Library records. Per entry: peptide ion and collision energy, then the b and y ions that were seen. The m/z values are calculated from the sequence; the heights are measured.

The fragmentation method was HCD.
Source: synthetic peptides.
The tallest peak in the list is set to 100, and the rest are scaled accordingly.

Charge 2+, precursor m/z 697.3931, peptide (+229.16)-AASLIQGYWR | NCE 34
175.119/100 y1
301.207/83 b1
361.198/17 y2
372.244/52 b2
459.276/54 b3
524.262/5 y3
572.361/88 b4
581.283/27 y4
685.445/97 b5
709.342/29 y5
813.503/49 b6
822.426/31 y6
870.525/65 b7
935.510/15 y7
1022.542/33 y8
1033.588/54 b8
1093.579/48 y9
1219.667/13 b9

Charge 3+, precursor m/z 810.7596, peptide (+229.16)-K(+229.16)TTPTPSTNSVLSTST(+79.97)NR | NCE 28
175.119/17 y1
289.162/46 y2
294.218/4 b1^2
344.742/9 b2^2
395.265/56 b3^2
494.316/100 b5^2
586.358/25 b7^2
587.428/4 b1
636.882/27 b8^2
693.903/39 b9^2
722.327/5 y13^2
737.419/55 b10^2
745.288/15 y6
786.953/58 b11^2
789.523/11 b3
843.496/35 b12^2
858.372/14 y7
887.012/7 b13^2
987.624/31 b5
1443.648/6 y13

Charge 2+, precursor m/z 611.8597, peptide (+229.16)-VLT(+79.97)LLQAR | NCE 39
175.119/92 y1
246.156/26 y2
329.239/100 b1
374.215/27 y3
442.323/43 b2
487.299/25 y4
600.383/58 y5
736.421/3 b4
849.505/7 b5

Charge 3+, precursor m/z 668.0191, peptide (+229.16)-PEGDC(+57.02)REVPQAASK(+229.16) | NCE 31
376.276/4 y1
415.750/14 y6^2
456.266/7 b2
463.308/6 y2
472.727/5 b6^2
534.345/7 y3
537.248/7 b7^2
586.782/12 b8^2
605.382/7 y4
607.856/1 y9^2
628.314/52 b4
687.872/100 y10^2
699.338/6 b10^2
733.441/3 y5
734.856/4 b11^2
745.385/2 y11^2
770.375/5 b12^2
773.896/12 y12^2
788.345/1 b5
830.493/21 y6
838.417/2 y13^2
929.562/4 y7
1058.604/2 y8

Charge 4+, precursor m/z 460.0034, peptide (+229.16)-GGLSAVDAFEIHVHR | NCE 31
175.119/21 y1
274.656/11 y4^2
312.178/26 y2
331.198/12 y5^2
344.213/21 b2
395.720/9 y6^2
411.246/25 y3
457.297/39 b3
469.254/41 y7^2
504.772/32 y8^2
544.329/64 b4
548.305/56 y4
562.286/77 y9^2
611.820/16 y10^2
615.366/100 b5
647.339/3 y11^2
661.389/35 y5
714.435/3 b6
790.432/32 y6
829.462/3 b7
937.500/12 y7
1008.537/4 y8
1123.564/3 y9

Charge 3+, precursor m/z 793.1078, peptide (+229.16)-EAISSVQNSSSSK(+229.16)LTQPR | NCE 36
175.119/43 y1
272.172/51 y2
359.213/91 b1
400.230/24 y3
430.250/82 b2
486.314/4 y6^2
501.278/22 y4
529.830/12 y7^2
543.334/73 b3
573.346/14 y8^2
614.362/26 y5
616.862/16 y9^2
630.366/45 b4
660.378/64 y10^2
717.398/100 b5
781.428/38 y12^2
816.466/57 b6
830.963/16 y13^2
874.479/22 y14^2
882.481/19 b13^2
917.995/64 y15^2
939.023/15 b14^2
944.525/40 b7
971.620/10 y6
974.537/37 y16^2
989.547/19 b15^2
1010.055/49 y17^2
1053.576/24 b16^2
1058.568/20 b8
1102.102/44 b17^2
1145.684/27 y8
1232.716/23 y9
1319.748/24 y10
1406.696/7 b12
1433.791/22 y11
1561.850/13 y12
1660.918/4 y13
1747.950/5 y14
1834.982/5 y15

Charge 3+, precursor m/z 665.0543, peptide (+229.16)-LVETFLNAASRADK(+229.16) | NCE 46
343.254/98 b1
376.276/100 y1
403.240/4 y5^2
442.323/45 b2
474.277/7 y7^2
491.303/26 y2
562.340/38 y3
571.365/56 b3
587.841/3 y9^2
661.375/5 y10^2
672.413/76 b4
711.899/6 y11^2
776.420/12 y12^2
805.473/5 y5
809.444/5 b13^2
819.481/53 b5
876.510/6 y6
932.565/12 b6
947.547/5 y7
1046.608/7 b7
1061.590/7 y8
1174.674/6 y9